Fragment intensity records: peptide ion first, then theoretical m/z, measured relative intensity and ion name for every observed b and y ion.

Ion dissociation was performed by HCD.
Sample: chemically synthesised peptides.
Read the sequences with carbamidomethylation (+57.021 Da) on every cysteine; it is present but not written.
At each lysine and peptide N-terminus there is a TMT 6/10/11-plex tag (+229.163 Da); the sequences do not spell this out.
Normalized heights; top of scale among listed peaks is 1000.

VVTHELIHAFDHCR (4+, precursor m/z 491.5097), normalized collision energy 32
175.119;190 <y1>
236.608;180 <y3²⁺>
294.121;80 <y4²⁺>
329.239;220 <b1>
333.710;380 <b4²⁺>
335.150;170 <y2>
367.656;160 <y5²⁺>
386.899;480 <b8³⁺>
398.232;900 <b5²⁺>
403.174;310 <y6²⁺>
410.578;150 <b9³⁺>
428.307;360 <b2>
454.774;980 <b6²⁺>
471.704;550 <y7²⁺>
472.209;1000 <y3>
478.895;210 <y11³⁺>
497.943;120 <b11³⁺>
511.316;460 <b7²⁺>
512.577;20 <y12³⁺>
528.246;140 <y8²⁺>
529.355;720 <b3>
579.845;270 <b8²⁺>
584.788;200 <y9²⁺>
587.235;560 <y4>
615.364;130 <b9²⁺>
649.309;360 <y10²⁺>
688.898;20 <b10²⁺>
717.838;80 <y11²⁺>
734.304;620 <y5>
746.411;80 <b11²⁺>
768.362;30 <y12²⁺>
795.456;70 <b5>
805.341;480 <y6>
817.896;20 <y13²⁺>
908.540;100 <b6>
942.400;150 <y7>
1021.624;140 <b7>
1055.484;30 <y8>
1168.568;20 <y9>

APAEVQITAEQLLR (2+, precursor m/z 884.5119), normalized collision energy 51
175.119;870 <y1>
288.203;120 <y2>
301.207;980 <b1>
398.260;120 <b2>
401.287;70 <y3>
469.297;280 <b3>
529.346;110 <y4>
598.340;1000 <b4>
658.388;20 <y5>
697.408;240 <b5>
729.425;40 <y6>
825.467;190 <b6>
830.473;30 <y7>
938.551;10 <b7>
943.557;20 <y8>

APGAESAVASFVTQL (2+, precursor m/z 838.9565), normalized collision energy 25
260.160;453 <y2>
301.207;245 <b1>
361.208;886 <y3>
460.277;170 <y4>
607.345;75 <y5>
655.361;132 <b5>
694.377;57 <y6>
742.393;94 <b6>
765.414;57 <y7>
813.430;491 <b7>
864.483;38 <y8>
912.499;792 <b8>
983.536;698 <b9>
1070.568;453 <b10>
1217.636;396 <b11>
1316.705;1000 <b12>
1417.752;340 <b13>

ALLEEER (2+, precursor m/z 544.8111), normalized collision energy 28
175.119;390 <y1>
301.207;100 <b1>
304.162;1000 <y2>
414.291;110 <b2>
433.204;170 <y3>
527.375;140 <b3>
562.247;30 <y4>
656.418;330 <b4>
675.331;50 <y5>
785.461;740 <b5>
788.415;100 <y6>
914.503;220 <b6>

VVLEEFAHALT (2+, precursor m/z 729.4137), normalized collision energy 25
329.239;10 <b1>
441.246;60 <y4>
512.283;10 <y5>
577.824;490 <b8²⁺>
613.343;1000 <b9²⁺>
659.351;10 <y6>
669.885;820 <b10²⁺>
799.476;30 <b5>
946.545;40 <b6>
1017.582;140 <b7>

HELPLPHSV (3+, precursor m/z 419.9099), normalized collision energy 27
118.086;10 <y1>
184.118;40 <b1²⁺>
205.118;70 <y2>
248.639;460 <b2²⁺>
305.182;340 <b3²⁺>
325.187;310 <y6²⁺>
342.177;100 <y3>
353.708;70 <b4²⁺>
367.229;340 <b1>
410.250;60 <b5²⁺>
439.230;670 <y4>
458.776;20 <b6²⁺>
496.272;1000 <b2>
552.314;60 <y5>
609.356;330 <b3>
649.367;340 <y6>
762.451;10 <y7>
819.493;40 <b5>

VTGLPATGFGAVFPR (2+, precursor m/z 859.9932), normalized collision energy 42
175.119;310 <y1>
272.172;350 <y2>
329.239;650 <b1>
419.240;150 <y3>
430.286;380 <b2>
487.308;1000 <b3>
518.309;50 <y4>
589.346;40 <y5>
600.392;640 <b4>
697.445;20 <b5>
768.482;100 <b6>
793.436;40 <y7>
850.457;70 <y8>
869.529;50 <b7>
926.551;120 <b8>
951.505;50 <y9>
1022.542;40 <y10>
1073.619;20 <b9>
1119.595;330 <y11>
1130.641;30 <b10>
1201.678;40 <b11>
1232.679;30 <y12>
1289.700;70 <y13>
1390.748;110 <y14>

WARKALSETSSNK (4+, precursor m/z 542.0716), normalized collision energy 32
376.276;667 <y1>
467.619;667 <b8³⁺>
490.319;667 <y2>
501.301;667 <b9³⁺>
530.312;667 <b10³⁺>
559.323;333 <b11³⁺>
577.351;667 <y3>
664.383;1000 <y4>

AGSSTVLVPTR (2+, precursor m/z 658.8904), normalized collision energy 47
175.119;890 <y1>
276.167;60 <y2>
301.207;260 <b1>
358.229;170 <b2>
373.219;520 <y3>
445.261;210 <b3>
472.288;120 <y4>
532.293;320 <b4>
585.372;70 <y5>
633.341;1000 <b5>
684.440;60 <y6>
732.409;610 <b6>
785.488;30 <y7>
845.493;180 <b7>
872.520;20 <y8>
944.561;20 <b8>
959.552;10 <y9>
1016.573;50 <y10>

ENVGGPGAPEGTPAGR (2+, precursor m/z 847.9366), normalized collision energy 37
175.119;280 <y1>
232.140;80 <y2>
303.178;30 <y3>
359.213;680 <b1>
392.701;20 <y8²⁺>
400.230;500 <y4>
473.256;1000 <b2>
501.278;70 <y5>
505.257;10 <y11²⁺>
558.299;770 <y6>
572.324;530 <b3>
629.346;490 <b4>
686.367;620 <b5>
783.420;50 <b6>
784.395;680 <y8>
840.441;430 <b7>
855.432;120 <y9>
911.478;860 <b8>
1008.531;10 <b9>
1009.506;400 <y11>
1066.528;320 <y12>
1123.549;960 <y13>
1137.574;210 <b10>
1194.595;70 <b11>
1222.617;250 <y14>
1295.643;150 <b12>
1336.660;390 <y15>
1463.733;20 <b14>
1520.754;110 <b15>

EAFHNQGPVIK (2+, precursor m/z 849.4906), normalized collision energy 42
359.213;760 <b1>
376.276;900 <y1>
414.714;70 <b5²⁺>
430.250;1000 <b2>
489.360;450 <y2>
507.254;80 <b7²⁺>
577.318;720 <b3>
685.481;340 <y4>
714.377;340 <b4>
742.502;320 <y5>
828.420;290 <b5>
870.561;90 <y6>
956.479;180 <b6>
984.604;120 <y7>
1013.500;70 <b7>